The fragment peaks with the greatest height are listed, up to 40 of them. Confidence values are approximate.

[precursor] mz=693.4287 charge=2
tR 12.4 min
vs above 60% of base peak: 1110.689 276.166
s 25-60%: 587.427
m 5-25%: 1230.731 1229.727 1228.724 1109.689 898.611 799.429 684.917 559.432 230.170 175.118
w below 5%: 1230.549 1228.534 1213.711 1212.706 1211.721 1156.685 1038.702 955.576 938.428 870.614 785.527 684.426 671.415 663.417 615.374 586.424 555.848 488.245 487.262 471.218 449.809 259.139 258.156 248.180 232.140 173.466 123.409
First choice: [+229.1629]-K[+229.1629]PTIPDTR
Probability correct: 98%
Mods: a TMT 6/10/11-plex tag on the N-terminus and a TMT 6/10/11-plex tag on K1; Precursor mass error: -1.1 ppm; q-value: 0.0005; Protein match: HMG box domain-containing protein (CTHT_0009550, G0S0C7); Position in protein: 228-235; Organism: Chaetomium thermophilum; Measured neutral mass: 1384.843 Da
Peak annotations:
175.118	y1
230.170	intact tag
258.156	y2-H2O
259.139	y2-NH3
276.166	y2
449.809	b4++
471.218	y4-NH3
488.245	y4
555.848	b6++
559.432	a1
587.427	b1
684.426	precursor-H2O++
684.917	precursor-NH3++
785.527	b3
799.429	y7
870.614	a4
898.611	b4
1110.689	b6

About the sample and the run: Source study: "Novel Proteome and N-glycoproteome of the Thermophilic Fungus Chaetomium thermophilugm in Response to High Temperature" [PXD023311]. Derived from Thermochaetoides thermophila. Experimental condition: strain: CGMCC 3.17990; material: mycelium; medium: CCM medium; time: 3 days growth; temperature: 30, 50 and 55 °C mixed in one TMT set; fraction: 18. Digestion of the proteins employed trypsin. Setup: Q Exactive Plus, HCD.